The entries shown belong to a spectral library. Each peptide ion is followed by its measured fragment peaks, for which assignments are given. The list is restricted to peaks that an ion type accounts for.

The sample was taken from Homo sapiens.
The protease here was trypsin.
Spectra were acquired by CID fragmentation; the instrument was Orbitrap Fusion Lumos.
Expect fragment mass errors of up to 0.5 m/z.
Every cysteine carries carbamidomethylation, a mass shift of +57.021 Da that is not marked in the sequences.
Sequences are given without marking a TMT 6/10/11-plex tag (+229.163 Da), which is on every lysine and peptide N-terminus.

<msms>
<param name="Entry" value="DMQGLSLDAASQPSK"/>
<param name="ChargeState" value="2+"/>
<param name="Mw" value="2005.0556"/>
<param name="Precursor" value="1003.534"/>
<mz_values>345.27 376.32 560.38 604.31 661.36 671.44 688.48 746.51 774.40 775.52 843.37 846.58 861.45 899.45 917.57 918.59 956.55 974.58 994.70 1032.63 1089.56 1090.52 1145.68 1160.70 1161.59 1231.69 1232.72 1300.58 1318.63 1402.75 1428.74 1446.75 1447.77 1661.85</mz_values>
<intensity_values>7 9 69 10 11 14 7 12 35 22 6 20 16 10 84 7 12 7 10 15 100 9 9 21 7 29 31 6 17 19 16 40 8 7</intensity_values>
<label>"b1" "y1" "y3" "b3" "b4" "y4-NH3" "y4" "a5" "b5" "y5" "b6-H2O" "y6" "b6" "y7-H2O" "y7" "y7 isotope" "b7-H2O" "b7" "p-H2O(2+)" "y8" "b8" "b8 isotope" "y9" "b9" "b9 isotope" "b10" "y10" "b11-H2O" "b11" "y12" "b12-H2O" "b12" "b12 isotope" "y14"</label>
</msms>
Reliability: secure, 99%

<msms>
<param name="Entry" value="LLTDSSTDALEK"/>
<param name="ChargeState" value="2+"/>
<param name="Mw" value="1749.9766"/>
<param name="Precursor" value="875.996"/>
<mz_values>343.31 376.34 456.38 505.40 618.44 672.43 689.43 804.34 867.81 992.45 1062.57 1079.59 1295.62 1375.71</mz_values>
<intensity_values>18 33 14 14 12 90 76 14 100 12 59 60 14 13</intensity_values>
<label>"b1" "y1" "b2" "y2" "y3" "b4" "y4" "y5" "p-NH3(2+)" "y7" "b8" "y8" "y10" "b11"</label>
</msms>
Reliability: secure, 99%

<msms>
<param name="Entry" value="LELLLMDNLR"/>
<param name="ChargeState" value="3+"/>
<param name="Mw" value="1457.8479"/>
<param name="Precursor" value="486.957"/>
<mz_values>175.12 288.27 324.73 349.77 381.28 402.29 406.38 437.74 471.92 517.31 518.29 585.44 631.28 642.89 648.32 649.30 698.51 699.53 761.40 762.44 811.55 812.57</mz_values>
<intensity_values>1 3 36 21 56 9 74 5 40 70 6 30 3 6 98 11 100 14 28 5 58 8</intensity_values>
<label>"y1" "y2" "y5(2+)" "b4(2+)" "y6(2+)" "y3" "b5(2+)" "y7(2+)" "b6(2+)" "y4" "y4 isotope" "b3" "y5-NH3" "b9(2+)" "y5" "y5 isotope" "b4" "b4 isotope" "y6" "y6 isotope" "b5" "b5 isotope"</label>
</msms>
Reliability: secure, 99%